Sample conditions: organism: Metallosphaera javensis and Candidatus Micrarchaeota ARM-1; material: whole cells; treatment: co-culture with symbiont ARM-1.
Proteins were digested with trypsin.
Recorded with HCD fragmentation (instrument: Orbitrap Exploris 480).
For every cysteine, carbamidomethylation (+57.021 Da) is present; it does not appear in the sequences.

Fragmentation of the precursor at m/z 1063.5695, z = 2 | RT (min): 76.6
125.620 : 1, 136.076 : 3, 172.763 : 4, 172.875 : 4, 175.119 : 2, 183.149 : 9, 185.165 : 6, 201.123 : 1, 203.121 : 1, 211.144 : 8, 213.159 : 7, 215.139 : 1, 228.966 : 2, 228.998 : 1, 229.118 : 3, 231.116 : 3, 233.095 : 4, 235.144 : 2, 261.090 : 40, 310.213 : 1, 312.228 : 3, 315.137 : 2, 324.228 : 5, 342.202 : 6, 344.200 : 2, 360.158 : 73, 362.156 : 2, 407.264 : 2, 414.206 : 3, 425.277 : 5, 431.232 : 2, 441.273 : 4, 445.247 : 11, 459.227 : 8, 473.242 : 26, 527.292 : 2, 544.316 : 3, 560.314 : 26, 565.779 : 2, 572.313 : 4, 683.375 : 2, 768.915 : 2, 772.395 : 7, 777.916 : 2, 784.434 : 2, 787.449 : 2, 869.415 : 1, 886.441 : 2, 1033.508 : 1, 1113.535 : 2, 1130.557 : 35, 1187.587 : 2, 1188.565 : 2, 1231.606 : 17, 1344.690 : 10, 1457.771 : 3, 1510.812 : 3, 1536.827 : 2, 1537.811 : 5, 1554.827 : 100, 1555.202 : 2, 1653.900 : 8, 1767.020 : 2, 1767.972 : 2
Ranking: no peptide assigned